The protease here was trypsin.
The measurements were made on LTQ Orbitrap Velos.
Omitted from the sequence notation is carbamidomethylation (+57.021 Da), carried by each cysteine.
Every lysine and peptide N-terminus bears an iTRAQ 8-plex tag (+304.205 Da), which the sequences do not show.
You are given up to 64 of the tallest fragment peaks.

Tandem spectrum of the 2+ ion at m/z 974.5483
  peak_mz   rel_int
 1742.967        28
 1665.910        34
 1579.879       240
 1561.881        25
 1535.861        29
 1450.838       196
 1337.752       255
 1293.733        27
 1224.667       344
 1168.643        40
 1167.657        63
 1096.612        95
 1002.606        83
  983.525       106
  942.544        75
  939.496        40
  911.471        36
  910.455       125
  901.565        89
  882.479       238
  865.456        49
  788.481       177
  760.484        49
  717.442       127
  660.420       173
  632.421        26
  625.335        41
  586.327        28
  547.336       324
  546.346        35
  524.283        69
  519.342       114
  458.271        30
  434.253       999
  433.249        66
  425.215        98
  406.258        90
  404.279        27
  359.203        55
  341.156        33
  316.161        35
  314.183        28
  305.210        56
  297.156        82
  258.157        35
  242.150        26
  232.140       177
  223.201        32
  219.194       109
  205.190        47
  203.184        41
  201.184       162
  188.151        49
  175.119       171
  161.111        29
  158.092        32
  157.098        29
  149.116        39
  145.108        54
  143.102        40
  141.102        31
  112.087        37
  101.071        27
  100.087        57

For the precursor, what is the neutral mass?
Result 1947.082 Da; calc: (m/z − 1.00728) × 2.

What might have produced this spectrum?
EILGALTPAQQVTM(+15.99)R
Est. probability: 0.99

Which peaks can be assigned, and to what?
101.071 -> imm(Q), 112.087 -> imm(R-NH3), 158.092 -> y1-NH3, 175.119 -> y1, 242.150 -> int(LGA), 258.157 -> y2-CH4SO, 297.156 -> int(PAQ), 305.210 -> tag ion, 359.203 -> y3-CH4SO, 406.258 -> a1, 425.215 -> y7++, 434.253 -> b1, 458.271 -> y4-CH4SO, 519.342 -> a2, 524.283 -> int(PAQQV), 547.336 -> b2, 586.327 -> y5-CH4SO, 632.421 -> a3, 660.420 -> b3, 717.442 -> b4, 760.484 -> a5, 788.481 -> b5, 882.479 -> y8-CH4SO, 901.565 -> b6, 942.544 -> precursor-CH4SO++, 983.525 -> y9-CH4SO, 1002.606 -> b7, 1096.612 -> y10-CH4SO, 1224.667 -> y12-CH4SO, 1337.752 -> y13-CH4SO, 1450.838 -> y14-CH4SO

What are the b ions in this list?
b1, b2, b3, b4, b5, b6 and b7.

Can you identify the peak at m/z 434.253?
The annotation at m/z 434.253 is b1, which stands for the first residue (E), charge 1+.

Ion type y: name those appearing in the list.
y1 and y7.